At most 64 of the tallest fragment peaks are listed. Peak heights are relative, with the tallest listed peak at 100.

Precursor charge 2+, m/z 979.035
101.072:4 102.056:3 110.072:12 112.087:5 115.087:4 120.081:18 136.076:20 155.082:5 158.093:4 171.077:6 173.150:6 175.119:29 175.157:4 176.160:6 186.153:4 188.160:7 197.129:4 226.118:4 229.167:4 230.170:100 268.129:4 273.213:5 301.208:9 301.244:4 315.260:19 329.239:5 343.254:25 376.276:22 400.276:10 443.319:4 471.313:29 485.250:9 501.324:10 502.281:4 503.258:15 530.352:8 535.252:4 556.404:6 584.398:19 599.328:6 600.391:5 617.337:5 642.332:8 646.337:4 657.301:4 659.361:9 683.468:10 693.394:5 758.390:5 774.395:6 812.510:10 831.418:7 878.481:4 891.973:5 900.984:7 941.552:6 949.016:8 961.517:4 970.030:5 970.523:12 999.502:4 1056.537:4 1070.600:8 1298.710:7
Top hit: (tmt)-IQLVEEELDRAQER (confidence 99%)
Calculated mass: 1956.0479 Da; Share of listed intensity explained: 58%; Cleavages seen: 11 of 13; Observed mass: 1956.055 Da; Order not fixed by the main ion series: A11-E13
Annotation: 175.119 = y(1) +R, 503.258 = y(4) +AQE, 659.361 = y(5) +R, 774.395 = y(6) +D, 343.254 = b(1) +(tmt)-I, 471.313 = b(2) +Q, 584.398 = b(3) +L, 683.468 = b(4) +V, 812.510 = b(5) +E, 941.552 = b(6) +E, 1070.600 = b(7) +E, 1298.710 = b(9) +LD, 891.973 = b(13)^2, 158.093 = y(1)-NH3, 485.250 = y(4)-H2O, 642.332 = y(5)-NH3, 315.260 = a(1), 443.319 = a(2), 556.404 = a(3), 970.030 = precursor-H2O^2, 970.523 = precursor-NH3^2, 101.072 = immonium Q, 102.056 = immonium E, 112.087 = immonium R-NH3, 230.170 = intact tag

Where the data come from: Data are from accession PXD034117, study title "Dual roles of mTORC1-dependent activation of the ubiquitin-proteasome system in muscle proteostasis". Origin (species): Mus musculus. The peptides come from proteins digested with trypsin. Instrument used: Q Exactive HF.